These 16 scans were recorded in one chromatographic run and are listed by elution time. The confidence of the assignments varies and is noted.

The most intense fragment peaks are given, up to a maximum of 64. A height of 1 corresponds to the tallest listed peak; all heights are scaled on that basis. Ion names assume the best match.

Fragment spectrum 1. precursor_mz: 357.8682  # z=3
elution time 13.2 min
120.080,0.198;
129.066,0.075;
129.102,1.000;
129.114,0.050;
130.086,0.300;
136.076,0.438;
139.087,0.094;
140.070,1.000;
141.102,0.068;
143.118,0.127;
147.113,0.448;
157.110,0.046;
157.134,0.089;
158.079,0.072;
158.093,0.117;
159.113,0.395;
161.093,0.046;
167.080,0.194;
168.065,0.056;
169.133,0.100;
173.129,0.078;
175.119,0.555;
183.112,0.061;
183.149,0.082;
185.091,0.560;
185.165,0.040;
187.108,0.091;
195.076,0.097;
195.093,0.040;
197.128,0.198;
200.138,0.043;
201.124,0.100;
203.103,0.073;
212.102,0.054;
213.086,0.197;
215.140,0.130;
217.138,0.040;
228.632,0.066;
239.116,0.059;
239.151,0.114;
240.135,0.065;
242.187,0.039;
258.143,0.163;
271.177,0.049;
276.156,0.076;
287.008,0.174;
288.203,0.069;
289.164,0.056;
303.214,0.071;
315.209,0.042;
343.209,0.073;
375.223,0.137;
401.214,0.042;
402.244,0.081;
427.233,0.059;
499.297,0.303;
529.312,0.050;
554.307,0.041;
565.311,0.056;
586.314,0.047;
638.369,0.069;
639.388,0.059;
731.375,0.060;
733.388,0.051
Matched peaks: none made
Candidate: no reliable match

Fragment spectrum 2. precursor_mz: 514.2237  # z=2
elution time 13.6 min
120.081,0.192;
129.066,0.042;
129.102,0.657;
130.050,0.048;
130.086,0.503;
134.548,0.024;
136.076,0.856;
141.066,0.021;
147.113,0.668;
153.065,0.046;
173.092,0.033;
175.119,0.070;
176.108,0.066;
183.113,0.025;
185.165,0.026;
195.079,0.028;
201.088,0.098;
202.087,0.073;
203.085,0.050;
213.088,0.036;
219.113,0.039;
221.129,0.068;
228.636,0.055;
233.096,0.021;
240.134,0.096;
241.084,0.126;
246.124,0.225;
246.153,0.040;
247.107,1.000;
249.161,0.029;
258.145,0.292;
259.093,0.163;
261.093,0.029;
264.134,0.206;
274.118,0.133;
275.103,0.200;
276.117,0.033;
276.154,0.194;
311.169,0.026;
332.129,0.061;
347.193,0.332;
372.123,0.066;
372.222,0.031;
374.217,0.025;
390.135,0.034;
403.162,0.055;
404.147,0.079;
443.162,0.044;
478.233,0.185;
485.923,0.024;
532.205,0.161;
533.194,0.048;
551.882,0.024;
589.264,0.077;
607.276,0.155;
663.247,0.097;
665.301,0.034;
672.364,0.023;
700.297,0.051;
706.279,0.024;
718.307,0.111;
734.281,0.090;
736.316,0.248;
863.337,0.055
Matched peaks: y1-H2O = 129.102, y1-NH3 = 130.086, Imm-Y = 136.076, y1 = 147.113, int(AE-CO) = 173.092, int(AE) = 201.088, int(MA) = 203.085, int(EE-H2O) = 241.084, y2-H2O = 258.145, int(EE) = 259.093, a2 = 264.134, b2-H2O = 274.118, b2-NH3 = 275.103, y2 = 276.154, int(EMA) = 332.129, y3 = 347.193, int(EEM-H2O) = 372.123, int(EEM) = 390.135, b3-H2O = 403.162, b3-NH3 = 404.147, y4 = 478.233, b4-H2O = 532.205, b4-NH3 = 533.194, y5-H2O = 589.264, y5 = 607.276, b5-H2O = 663.247, y6-H2O = 718.307, b6-H2O = 734.281, y6 = 736.316
Candidate: QYEEMAEK - 99%
Theoretical neutral mass: 1026.4328 Da | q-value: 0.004

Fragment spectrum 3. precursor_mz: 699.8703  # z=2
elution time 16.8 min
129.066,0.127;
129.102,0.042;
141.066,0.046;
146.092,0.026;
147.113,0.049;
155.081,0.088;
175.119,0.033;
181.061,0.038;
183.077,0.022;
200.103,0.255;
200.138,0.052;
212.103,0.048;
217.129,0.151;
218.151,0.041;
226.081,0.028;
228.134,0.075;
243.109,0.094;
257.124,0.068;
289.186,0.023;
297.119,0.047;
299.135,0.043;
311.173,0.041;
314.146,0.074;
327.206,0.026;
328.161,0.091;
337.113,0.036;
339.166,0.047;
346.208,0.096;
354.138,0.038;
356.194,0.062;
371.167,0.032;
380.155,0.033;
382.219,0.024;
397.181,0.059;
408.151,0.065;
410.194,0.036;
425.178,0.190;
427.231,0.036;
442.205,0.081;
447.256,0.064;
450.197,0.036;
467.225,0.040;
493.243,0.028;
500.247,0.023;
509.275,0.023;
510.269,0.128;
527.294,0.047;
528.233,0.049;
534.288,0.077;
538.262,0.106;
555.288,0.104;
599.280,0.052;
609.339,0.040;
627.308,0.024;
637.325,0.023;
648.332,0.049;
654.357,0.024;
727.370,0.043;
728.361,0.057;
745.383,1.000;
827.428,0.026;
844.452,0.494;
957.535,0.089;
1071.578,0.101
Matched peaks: none made
Candidate: not identified

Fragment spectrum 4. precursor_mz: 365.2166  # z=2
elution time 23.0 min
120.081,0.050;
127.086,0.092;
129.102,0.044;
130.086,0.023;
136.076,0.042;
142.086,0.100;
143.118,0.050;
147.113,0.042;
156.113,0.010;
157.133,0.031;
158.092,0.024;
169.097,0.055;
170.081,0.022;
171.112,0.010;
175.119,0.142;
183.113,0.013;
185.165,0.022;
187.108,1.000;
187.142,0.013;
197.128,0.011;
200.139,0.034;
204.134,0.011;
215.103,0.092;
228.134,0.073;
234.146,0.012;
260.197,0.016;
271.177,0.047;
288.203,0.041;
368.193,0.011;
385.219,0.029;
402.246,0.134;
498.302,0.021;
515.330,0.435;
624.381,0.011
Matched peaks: none made
Candidate: no reliable match

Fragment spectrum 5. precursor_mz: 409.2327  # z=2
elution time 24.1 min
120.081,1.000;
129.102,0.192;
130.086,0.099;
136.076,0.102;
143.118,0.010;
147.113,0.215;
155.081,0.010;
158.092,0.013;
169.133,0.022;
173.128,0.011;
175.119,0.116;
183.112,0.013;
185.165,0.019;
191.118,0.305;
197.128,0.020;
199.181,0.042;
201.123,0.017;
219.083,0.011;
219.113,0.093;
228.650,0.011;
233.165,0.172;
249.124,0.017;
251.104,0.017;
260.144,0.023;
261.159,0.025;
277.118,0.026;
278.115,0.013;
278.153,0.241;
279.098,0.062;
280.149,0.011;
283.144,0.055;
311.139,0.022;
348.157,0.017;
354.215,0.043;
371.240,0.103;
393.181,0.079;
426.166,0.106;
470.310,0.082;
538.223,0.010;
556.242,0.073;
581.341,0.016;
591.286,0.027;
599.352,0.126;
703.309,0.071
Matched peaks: Imm-F = 120.081, y1-NH3 = 158.092, int(VP-CO) = 169.133, y1 = 175.119, a2 = 191.118, int(VP) = 197.128, b2 = 219.113, int(FE-CO) = 249.124, int(FE) = 277.118, b3 = 348.157, y3-NH3 = 354.215, y3 = 371.240, y4 = 470.310, y5-H2O = 581.341, y5 = 599.352
Candidate: AFEVPVR - 65%

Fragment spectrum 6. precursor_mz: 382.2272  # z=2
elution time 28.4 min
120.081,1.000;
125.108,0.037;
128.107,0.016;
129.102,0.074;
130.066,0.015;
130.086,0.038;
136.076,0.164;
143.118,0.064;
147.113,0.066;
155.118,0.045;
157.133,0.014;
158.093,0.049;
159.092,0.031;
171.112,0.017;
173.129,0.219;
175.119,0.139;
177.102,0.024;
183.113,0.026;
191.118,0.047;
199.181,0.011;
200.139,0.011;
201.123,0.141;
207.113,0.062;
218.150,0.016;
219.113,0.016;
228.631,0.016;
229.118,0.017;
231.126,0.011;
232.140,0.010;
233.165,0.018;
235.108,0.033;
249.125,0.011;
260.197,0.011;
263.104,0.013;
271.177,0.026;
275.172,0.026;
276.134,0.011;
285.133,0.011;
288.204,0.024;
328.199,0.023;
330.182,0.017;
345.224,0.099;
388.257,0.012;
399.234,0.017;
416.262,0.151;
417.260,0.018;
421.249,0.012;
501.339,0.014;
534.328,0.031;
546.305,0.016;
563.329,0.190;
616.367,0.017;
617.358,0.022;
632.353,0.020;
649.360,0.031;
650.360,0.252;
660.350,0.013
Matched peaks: Imm-F = 120.081, int(GL-CO) = 143.118, y1-NH3 = 158.093, int(GL) = 171.112, a2 = 173.129, y1 = 175.119, b2-H2O = 183.113, int(FA-CO) = 191.118, b2 = 201.123, int(SF-CO) = 207.113, int(FA) = 219.113, int(SF) = 235.108, y2-NH3 = 271.177, int(FAG) = 276.134, y2 = 288.204, y3-NH3 = 328.199, b3-H2O = 330.182, y3 = 345.224, y4-NH3 = 399.234, y4 = 416.262, y5-NH3 = 546.305, y5 = 563.329, y6-H2O = 632.353, y6 = 650.360
Candidate: LSFAGLR - 98%
Theoretical neutral mass: 762.4388 Da | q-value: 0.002

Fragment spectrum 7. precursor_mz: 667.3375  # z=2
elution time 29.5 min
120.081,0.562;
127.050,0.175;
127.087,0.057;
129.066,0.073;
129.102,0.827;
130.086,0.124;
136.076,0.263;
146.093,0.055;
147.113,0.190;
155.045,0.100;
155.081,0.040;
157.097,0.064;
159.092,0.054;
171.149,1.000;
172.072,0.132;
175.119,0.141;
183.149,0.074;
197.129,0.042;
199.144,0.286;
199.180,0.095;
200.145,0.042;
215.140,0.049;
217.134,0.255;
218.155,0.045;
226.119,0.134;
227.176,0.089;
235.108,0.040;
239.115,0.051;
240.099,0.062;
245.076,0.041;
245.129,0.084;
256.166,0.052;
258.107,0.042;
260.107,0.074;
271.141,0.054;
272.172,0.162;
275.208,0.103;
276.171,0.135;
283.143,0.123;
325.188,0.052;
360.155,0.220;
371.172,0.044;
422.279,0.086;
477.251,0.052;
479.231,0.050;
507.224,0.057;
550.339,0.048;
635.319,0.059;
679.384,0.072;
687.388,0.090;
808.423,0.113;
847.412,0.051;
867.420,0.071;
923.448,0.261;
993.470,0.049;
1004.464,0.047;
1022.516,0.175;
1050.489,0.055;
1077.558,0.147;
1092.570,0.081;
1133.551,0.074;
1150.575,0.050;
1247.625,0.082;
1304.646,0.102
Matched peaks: none made
Candidate: not identified
A peptide near this m/z would explain some peaks: VVGNPFDFKTEQGPQVDEEQFKK, charge 4, m/z 667.33; its peaks: y1 = 147.113, b2 = 199.144, b3 = 256.166, y2 = 275.208, y3 = 422.279, y6 = 808.423, y7 = 923.448, y8 = 1022.516, y9 = 1150.575, y10 = 1247.625, y11 = 1304.646

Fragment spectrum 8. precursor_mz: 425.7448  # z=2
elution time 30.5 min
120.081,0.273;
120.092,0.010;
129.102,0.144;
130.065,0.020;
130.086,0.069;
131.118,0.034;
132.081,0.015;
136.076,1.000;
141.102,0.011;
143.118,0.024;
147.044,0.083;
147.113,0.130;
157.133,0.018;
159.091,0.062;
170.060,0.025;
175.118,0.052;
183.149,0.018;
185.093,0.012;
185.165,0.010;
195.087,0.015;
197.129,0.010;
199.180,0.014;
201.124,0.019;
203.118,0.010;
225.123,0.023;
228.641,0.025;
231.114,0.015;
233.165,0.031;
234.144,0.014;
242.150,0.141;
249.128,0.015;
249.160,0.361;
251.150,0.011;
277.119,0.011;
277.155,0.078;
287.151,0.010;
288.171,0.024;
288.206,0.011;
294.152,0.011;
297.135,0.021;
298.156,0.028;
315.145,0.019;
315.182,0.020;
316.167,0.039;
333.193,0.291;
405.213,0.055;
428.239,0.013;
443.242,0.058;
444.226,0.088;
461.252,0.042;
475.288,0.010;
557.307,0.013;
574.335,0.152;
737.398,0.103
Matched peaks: none made
Candidate: none found

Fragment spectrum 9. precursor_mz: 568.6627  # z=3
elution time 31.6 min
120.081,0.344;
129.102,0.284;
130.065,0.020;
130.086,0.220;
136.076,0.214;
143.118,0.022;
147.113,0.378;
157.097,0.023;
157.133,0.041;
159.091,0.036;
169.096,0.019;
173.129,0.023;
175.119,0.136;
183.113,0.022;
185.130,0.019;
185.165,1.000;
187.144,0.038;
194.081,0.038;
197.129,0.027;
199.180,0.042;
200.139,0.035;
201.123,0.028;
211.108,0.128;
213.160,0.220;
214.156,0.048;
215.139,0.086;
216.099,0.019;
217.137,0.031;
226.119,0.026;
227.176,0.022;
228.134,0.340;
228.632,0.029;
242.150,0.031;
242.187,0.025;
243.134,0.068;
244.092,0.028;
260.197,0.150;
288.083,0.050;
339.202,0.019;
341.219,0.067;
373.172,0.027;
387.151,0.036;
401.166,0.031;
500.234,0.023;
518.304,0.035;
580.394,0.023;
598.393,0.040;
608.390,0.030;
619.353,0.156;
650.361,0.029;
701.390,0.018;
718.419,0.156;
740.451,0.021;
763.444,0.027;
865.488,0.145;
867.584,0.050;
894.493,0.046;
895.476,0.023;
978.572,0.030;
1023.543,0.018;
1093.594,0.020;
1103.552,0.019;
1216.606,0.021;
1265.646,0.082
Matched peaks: none made
Candidate: unknown

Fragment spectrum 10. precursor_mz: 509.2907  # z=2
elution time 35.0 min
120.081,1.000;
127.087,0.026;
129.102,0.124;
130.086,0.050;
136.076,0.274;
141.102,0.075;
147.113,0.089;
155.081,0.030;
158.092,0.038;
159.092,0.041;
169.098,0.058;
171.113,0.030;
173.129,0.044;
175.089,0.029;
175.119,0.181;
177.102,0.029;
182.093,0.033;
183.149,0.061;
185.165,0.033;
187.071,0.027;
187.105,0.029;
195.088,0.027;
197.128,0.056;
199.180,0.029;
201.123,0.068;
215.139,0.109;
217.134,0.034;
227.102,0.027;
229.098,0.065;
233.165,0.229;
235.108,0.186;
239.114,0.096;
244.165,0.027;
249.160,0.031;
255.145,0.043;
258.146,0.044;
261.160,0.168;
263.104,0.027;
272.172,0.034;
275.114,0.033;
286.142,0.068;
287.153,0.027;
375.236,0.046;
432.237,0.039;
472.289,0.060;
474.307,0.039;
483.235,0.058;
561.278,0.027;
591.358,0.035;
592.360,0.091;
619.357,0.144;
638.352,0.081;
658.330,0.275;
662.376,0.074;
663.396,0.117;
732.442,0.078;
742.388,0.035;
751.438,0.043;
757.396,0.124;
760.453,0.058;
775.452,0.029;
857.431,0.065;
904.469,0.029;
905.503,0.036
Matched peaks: Imm-F = 120.081, y1-NH3 = 158.092, y1 = 175.119, b2 = 187.071, y2-NH3 = 255.145, a3 = 258.146, y2 = 272.172, b3 = 286.142, y4 = 472.289, y5 = 619.357, y6 = 732.442
Candidate: ADVLFSIPR - 90%
Theoretical neutral mass: 1016.5655 Da | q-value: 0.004

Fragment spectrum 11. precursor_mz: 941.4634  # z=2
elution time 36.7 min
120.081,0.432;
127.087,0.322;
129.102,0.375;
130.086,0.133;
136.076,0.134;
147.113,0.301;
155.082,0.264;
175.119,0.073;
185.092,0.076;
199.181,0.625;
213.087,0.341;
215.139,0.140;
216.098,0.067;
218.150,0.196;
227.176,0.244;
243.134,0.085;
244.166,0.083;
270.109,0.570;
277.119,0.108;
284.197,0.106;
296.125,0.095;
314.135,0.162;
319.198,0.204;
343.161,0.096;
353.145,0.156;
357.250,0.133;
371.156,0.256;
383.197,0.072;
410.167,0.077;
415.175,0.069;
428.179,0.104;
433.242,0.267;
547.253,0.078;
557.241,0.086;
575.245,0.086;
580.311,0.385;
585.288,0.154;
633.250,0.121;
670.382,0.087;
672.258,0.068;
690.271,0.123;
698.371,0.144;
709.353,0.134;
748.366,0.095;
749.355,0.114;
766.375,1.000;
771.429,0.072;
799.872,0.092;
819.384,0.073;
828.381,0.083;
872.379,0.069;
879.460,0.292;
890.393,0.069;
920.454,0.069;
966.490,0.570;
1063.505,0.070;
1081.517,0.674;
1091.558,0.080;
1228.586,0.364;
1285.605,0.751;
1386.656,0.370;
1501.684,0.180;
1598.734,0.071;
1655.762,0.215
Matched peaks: none made
Candidate: unknown

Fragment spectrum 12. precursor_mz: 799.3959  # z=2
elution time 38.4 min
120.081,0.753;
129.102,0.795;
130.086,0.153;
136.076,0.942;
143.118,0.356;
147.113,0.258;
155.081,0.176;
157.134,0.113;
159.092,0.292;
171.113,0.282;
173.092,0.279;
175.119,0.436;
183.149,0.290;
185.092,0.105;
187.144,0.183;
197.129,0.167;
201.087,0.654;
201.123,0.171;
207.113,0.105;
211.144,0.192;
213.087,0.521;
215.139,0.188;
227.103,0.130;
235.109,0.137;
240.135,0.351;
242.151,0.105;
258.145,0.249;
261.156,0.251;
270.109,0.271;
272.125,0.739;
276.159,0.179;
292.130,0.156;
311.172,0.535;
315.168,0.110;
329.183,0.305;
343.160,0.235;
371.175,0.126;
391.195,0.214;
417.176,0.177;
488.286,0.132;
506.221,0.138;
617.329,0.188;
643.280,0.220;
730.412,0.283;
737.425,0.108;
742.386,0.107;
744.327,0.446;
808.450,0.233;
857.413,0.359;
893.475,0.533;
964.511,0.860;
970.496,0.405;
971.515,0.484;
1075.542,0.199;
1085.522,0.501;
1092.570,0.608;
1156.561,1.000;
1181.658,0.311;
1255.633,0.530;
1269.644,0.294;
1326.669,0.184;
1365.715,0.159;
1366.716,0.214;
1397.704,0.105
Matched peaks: none made
Candidate: unassigned
A peptide near this m/z would explain some peaks: GLSAIADLLTHDSER, charge 2, m/z 799.42; its peaks: b2 = 171.113, y1 = 175.119, b3 = 258.145, b4 = 329.183, y3 = 391.195, y4 = 506.221, y5 = 643.280, y6 = 744.327, y7 = 857.413, y8 = 970.496, y9 = 1085.522, y10 = 1156.561, y11 = 1269.644

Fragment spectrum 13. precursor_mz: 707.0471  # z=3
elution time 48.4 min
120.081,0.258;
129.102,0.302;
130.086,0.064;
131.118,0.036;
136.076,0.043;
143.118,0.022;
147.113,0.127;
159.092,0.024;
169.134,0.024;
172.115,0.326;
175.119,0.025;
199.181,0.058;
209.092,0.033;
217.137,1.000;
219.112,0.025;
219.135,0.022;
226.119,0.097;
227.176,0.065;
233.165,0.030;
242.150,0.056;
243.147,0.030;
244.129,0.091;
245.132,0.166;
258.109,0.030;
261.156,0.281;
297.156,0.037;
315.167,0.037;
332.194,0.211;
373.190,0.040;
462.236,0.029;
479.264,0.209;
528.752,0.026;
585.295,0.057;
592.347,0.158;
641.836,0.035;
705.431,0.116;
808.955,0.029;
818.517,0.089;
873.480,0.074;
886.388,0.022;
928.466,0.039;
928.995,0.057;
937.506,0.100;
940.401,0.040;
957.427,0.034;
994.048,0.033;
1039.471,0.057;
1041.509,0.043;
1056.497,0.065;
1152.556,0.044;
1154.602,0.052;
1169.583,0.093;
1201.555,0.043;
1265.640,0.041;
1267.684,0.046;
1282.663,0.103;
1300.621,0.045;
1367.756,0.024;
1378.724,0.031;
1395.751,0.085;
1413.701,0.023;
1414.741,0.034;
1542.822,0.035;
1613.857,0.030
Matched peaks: Imm-F = 120.081, y1-H2O = 129.102, y1-NH3 = 130.086, y1 = 147.113, int(LL-CO) = 199.181, a2 = 217.137, int(FA) = 219.112, int(LL) = 227.176, int(LQ) = 242.150, y2-H2O = 243.147, y2-NH3 = 244.129, b2 = 245.132, int(QE) = 258.109, y2 = 261.156, y3-NH3 = 315.167, y3 = 332.194, b3 = 373.190, y4-NH3 = 462.236, y4 = 479.264, y5 = 592.347, y6 = 705.431, y14++ = 808.955, y7 = 818.517, y15++ = 873.480, y16-NH3++ = 928.995, y16++ = 937.506, y17++ = 994.048, b10 = 1201.555, b11 = 1300.621, b12 = 1413.701
Candidate: MLQEDELRDAVLLLFANK as its M+1 isotope - 90%
Theoretical neutral mass: 2117.1191 Da

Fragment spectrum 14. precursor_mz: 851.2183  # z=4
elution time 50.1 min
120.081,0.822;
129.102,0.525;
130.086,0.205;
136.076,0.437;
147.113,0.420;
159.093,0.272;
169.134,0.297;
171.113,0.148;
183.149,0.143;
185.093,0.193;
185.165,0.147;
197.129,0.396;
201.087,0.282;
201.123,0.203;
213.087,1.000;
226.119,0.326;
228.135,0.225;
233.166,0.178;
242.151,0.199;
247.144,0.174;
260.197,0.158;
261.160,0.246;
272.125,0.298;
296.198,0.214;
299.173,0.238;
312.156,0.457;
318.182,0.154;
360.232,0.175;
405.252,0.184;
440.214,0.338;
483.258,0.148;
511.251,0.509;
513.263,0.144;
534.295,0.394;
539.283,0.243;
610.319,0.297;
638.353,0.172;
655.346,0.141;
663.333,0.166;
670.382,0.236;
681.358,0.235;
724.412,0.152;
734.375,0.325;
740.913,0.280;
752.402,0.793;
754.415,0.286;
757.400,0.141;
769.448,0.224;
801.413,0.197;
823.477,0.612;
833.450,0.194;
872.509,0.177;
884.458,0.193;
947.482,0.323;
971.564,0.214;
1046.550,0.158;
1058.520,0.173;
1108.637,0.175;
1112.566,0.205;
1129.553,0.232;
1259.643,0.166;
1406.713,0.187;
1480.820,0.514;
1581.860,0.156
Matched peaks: none made
Candidate: none found

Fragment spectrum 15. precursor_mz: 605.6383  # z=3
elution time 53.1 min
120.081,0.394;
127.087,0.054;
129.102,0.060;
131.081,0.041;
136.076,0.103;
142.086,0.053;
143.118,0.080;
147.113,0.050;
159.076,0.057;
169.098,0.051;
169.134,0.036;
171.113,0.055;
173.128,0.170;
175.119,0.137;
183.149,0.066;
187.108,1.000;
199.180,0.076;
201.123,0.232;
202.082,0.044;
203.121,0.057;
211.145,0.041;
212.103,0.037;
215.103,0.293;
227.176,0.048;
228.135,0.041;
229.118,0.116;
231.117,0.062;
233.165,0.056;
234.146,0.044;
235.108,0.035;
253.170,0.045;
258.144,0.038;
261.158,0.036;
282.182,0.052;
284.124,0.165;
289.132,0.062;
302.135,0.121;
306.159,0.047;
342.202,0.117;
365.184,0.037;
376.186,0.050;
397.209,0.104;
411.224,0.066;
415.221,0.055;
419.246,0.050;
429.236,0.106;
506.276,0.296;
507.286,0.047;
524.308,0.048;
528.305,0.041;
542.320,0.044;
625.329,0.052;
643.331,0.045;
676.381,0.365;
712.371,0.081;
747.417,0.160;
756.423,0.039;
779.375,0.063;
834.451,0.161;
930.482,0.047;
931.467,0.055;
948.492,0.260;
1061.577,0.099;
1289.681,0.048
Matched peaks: none made
Candidate: no peptide assigned
A peptide near this m/z would explain some peaks: DVSLIDLLNSAAVSIMR, charge 3, m/z 606.33; its peaks: y1 = 175.119, b2 = 215.103, b3 = 302.135, y2 = 306.159, b4 = 415.221, y3 = 419.246, y4 = 506.276, b5 = 528.305, b6 = 643.331, y6 = 676.381, y7 = 747.417, y8 = 834.451, y9 = 948.492, y10 = 1061.577, y12 = 1289.681

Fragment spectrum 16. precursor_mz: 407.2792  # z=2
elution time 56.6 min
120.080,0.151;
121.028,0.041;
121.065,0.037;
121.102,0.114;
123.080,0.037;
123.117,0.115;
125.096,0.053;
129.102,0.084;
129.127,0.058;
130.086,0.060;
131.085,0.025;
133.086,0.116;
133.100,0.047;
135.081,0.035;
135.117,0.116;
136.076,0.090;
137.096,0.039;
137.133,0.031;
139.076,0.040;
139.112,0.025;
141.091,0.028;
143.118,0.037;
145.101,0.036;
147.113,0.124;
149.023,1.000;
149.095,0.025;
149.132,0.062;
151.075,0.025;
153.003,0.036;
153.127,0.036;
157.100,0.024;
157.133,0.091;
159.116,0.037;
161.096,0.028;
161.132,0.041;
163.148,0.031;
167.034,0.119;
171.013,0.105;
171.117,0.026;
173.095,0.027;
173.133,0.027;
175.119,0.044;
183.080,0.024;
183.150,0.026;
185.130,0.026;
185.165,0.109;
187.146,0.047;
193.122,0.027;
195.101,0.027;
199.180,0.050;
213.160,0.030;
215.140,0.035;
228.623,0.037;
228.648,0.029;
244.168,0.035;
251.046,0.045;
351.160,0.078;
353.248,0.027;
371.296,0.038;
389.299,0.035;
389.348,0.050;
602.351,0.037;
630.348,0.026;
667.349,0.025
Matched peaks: none made
Candidate: no confident match

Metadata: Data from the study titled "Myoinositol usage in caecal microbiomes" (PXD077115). Source species: Gallus gallus. The sample: material: enrichment culture cell pellet from caecal digesta; treatment: 13C-labelled myo-inositol, 1 mM; dose: 1 mM; time: 8 hour incubation; medium: anaerobic minimal medium, 39 °C. Digestion of the proteins employed trypsin. The spectra come from Q Exactive HF, and fragmentation was by HCD.